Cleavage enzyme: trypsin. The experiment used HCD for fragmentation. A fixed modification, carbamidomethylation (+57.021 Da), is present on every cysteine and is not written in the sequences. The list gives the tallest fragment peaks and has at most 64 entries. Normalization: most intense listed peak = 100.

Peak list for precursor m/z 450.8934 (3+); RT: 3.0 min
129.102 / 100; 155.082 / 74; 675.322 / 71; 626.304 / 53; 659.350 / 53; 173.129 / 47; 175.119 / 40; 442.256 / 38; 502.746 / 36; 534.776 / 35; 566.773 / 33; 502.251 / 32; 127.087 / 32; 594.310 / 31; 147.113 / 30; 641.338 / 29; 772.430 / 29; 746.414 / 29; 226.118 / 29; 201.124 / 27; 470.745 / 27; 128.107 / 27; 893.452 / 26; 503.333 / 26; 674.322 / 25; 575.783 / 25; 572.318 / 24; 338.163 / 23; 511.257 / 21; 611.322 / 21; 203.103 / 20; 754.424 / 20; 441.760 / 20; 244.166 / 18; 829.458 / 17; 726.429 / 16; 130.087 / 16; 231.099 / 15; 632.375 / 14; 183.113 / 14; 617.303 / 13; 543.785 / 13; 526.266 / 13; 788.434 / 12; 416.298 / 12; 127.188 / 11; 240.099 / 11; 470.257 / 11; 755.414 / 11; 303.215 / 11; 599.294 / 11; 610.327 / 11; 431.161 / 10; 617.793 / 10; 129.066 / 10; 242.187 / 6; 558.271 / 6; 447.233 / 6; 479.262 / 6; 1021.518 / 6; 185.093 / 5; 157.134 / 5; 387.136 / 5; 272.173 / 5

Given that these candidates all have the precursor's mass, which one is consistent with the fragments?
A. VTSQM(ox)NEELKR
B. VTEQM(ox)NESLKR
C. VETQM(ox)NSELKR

It is B, VTEQM(ox)NESLKR. Series b and y, matched ions: 7 for A, 13 for B and 10 for C.

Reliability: high
Fragment assignments:
mz,ion
173.129,a2
175.119,y1
183.113,b2-H2O
201.124,b2
303.215,y2
416.298,y3
447.233,y7 2+
479.262,y8-CH4SO 2+
502.251,y8-H2O 2+
502.746,y8-NH3 2+
503.333,y4
511.257,y8 2+
543.785,y9-CH4SO 2+
566.773,y9-H2O 2+
575.783,y9 2+
617.303,y10-H2O 2+
617.793,y10-NH3 2+
626.304,y10 2+
632.375,y5
746.414,y6
829.458,y7-CH4SO
893.452,y7
1021.518,y8